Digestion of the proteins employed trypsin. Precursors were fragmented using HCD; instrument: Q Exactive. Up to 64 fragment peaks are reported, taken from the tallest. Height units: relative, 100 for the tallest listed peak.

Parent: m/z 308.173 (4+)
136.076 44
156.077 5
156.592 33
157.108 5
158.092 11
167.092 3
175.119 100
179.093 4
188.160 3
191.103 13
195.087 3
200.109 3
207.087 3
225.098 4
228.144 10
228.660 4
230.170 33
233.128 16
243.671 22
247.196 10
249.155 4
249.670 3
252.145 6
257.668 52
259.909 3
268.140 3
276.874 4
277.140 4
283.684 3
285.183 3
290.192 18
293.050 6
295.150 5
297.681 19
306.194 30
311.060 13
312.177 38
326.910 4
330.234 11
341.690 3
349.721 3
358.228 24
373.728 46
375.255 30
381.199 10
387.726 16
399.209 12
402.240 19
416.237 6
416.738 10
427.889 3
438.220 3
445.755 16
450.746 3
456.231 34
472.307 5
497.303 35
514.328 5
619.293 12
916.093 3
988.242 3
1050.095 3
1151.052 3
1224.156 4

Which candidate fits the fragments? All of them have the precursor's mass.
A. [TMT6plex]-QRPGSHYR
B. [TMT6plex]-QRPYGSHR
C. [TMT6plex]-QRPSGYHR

B, sequence [TMT6plex]-QRPYGSHR. How many b and y ions does each candidate match? 6 for A, 13 for B and 8 for C.

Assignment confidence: 0.99
Labelled peaks: 136.08: Imm-Y, 156.59: y2^2, 157.11: y1-H2O, 158.09: y1-NH3, 175.12: y1, 191.10: y3-H2O^2, 200.11: y3^2, 207.09: int SH-H2O, 225.10: int SH, 230.17: tag ion, 249.16: b2-NH3^2, 257.67: b2^2, 295.15: y2-NH3, 297.68: b3-NH3^2, 306.19: b3^2, 312.18: y2, 330.23: a1, 358.23: b1, 381.20: y3-H2O, 387.73: b4^2, 399.21: y3, 416.24: b5^2, 438.22: y4-H2O, 450.75: b6-H2O^2, 456.23: y4, 497.30: b2-NH3, 514.33: b2, 619.29: y5